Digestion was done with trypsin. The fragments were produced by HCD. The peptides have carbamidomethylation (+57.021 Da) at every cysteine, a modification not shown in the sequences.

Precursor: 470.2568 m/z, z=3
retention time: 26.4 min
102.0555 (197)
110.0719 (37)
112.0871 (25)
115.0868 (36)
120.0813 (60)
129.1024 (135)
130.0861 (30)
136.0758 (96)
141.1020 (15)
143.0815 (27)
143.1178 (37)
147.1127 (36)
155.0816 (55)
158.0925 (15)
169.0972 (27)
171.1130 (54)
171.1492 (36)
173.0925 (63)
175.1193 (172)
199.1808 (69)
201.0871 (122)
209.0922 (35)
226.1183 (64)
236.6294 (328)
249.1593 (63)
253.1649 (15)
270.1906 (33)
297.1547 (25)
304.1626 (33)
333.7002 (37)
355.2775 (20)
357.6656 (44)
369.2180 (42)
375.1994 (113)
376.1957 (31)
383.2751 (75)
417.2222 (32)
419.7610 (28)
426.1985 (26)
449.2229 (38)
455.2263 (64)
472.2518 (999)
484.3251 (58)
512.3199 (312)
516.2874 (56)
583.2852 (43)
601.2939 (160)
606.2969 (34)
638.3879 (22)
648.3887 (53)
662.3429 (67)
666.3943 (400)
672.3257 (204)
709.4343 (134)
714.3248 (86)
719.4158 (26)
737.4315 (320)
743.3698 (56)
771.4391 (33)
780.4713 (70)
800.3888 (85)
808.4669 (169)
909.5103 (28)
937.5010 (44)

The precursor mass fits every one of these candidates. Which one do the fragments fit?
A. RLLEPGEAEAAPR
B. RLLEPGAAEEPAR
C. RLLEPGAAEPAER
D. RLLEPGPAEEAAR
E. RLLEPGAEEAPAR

RLLEPGAAEPAER, option C.

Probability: 99%
Peak identities: imm E 102.0555; imm R-NH3 112.0871; internal AA-CO 115.0868; internal PA-CO 141.1020; internal AA 143.0815; internal PG 155.0816; y1-NH3 158.0925; internal PA 169.0972; internal AE-CO 173.0925; y1 175.1193; internal AE 201.0871; internal PGA 226.1183; y4(2+) 236.6294; b2-NH3 253.1649; b2 270.1906; internal PGAA 297.1547; y2 304.1626; b6(2+) 333.7002; a3 355.2775; b7(2+) 369.2180; y3 375.1994; b3 383.2751; internal PGAAE 426.1985; y9(2+) 449.2229; y4-NH3 455.2263; y4 472.2518; a4 484.3251; b4 512.3199; y5-H2O 583.2852; y5 601.2939; b6-H2O 648.3887; b6 666.3943; y6 672.3257; a7 709.4343; b7-H2O 719.4158; b7 737.4315; y7 743.3698; a8 780.4713; y8 800.3888; b8 808.4669; a9 909.5103; b9 937.5010